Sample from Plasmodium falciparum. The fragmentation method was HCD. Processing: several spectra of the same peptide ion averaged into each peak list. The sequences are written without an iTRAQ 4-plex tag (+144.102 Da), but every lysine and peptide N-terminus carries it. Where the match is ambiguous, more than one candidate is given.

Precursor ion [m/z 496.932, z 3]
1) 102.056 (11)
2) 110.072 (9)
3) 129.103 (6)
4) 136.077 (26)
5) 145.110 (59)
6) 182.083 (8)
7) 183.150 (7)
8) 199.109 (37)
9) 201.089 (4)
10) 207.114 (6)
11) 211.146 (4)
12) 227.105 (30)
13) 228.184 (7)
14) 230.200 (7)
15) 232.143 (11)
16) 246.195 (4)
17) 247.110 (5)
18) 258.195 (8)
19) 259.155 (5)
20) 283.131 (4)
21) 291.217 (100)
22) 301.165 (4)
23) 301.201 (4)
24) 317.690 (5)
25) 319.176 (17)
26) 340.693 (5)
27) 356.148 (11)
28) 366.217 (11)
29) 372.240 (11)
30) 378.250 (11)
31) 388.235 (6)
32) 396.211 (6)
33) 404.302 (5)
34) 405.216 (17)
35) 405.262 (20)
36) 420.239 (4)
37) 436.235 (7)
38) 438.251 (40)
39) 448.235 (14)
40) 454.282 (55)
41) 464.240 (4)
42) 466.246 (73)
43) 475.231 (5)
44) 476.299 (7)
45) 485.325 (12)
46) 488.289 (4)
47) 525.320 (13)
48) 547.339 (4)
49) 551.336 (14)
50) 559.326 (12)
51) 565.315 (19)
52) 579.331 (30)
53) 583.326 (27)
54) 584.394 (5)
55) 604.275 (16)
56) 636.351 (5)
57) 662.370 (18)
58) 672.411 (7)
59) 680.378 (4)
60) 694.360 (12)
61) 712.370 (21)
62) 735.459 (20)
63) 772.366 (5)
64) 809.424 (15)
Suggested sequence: SSFLTPEEYK, very high, 99%
Molecular formula: C63[13C]6H105N13[15N]2O21
Theoretical neutral mass: 1487.7751 Da
Order taken from the database: none
Fragment assignments: 102.06 imm. E, 136.08 imm. Y, 145.11 cleaved tag, 199.11 internal-TP, 227.11 internal-PE, 232.14 b1, 291.22 y1, 301.17 b2-18, 319.18 b2, 356.15 internal-PEE, 396.21 y5-18^2, 405.22 y5^2, 438.25 a3, 448.24 b3-18, 454.28 y2, 466.25 b3, 551.34 a4, 565.32 y3-18, 579.33 b4, 583.33 y3, 662.37 b5-18, 680.38 b5, 694.36 y4-18, 712.37 y4, 809.42 y5